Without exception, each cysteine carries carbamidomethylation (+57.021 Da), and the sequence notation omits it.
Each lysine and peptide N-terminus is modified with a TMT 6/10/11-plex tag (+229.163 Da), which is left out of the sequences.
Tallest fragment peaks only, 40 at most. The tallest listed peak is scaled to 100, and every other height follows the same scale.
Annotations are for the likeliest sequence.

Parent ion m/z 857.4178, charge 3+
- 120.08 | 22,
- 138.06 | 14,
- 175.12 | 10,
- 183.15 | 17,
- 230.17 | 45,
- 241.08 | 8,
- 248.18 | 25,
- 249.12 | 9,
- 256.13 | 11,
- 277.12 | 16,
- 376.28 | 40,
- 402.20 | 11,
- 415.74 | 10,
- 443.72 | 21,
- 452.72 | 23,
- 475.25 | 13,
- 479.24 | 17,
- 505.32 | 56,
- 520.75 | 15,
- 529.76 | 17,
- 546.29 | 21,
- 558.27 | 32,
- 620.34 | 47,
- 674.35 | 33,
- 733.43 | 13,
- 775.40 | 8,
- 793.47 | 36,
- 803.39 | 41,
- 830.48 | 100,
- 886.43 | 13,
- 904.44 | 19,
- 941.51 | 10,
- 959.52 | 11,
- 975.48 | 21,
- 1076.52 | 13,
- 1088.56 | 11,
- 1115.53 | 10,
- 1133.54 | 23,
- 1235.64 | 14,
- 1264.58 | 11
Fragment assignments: 830.48 y5 | 505.32 y2 | 620.34 y3 | 230.17 intact tag | 803.39 b5 | 376.28 y1 | 674.35 b4 | 1133.54 b9 | 120.08 immonium F | 975.48 b7 | 546.29 b3 | 904.44 b6 | 277.12 int FE | 1235.64 y8 | 475.25 b2 | 733.43 y4 | 886.43 b6-H2O | 1076.52 b8 | 959.52 y6 | 1088.56 y7 | 1264.58 b10 | 415.74 y5++ | 1115.53 b9-H2O | 941.51 y6-H2O | 249.12 int FE-CO | 775.40 a5
Assignment: MNAQETATGMAFEEPIDEK [near certain]
Modifications: only the fixed ones
Precursor mass error: -5.1 ppm
Matched intensity: 71%
Backbone bonds with an ion: 17 of 18
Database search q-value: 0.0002
Order taken from the database: M1-N2

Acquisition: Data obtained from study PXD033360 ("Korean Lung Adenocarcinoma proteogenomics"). Organism: Homo sapiens. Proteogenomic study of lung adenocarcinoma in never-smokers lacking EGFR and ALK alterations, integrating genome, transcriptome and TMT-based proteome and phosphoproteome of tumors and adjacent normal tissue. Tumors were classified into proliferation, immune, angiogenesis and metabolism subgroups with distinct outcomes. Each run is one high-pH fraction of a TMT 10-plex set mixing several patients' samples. Recorded for this sample: material: lung tissue; clinical group: never-smoker lung adenocarcinoma without EGFR or ALK alteration; extract: tryptic peptides, high-pH reversed-phase fraction, global proteome; fraction: 17. Proteins were subjected to digestion with trypsin. Spectra were recorded on Q Exactive using HCD fragmentation.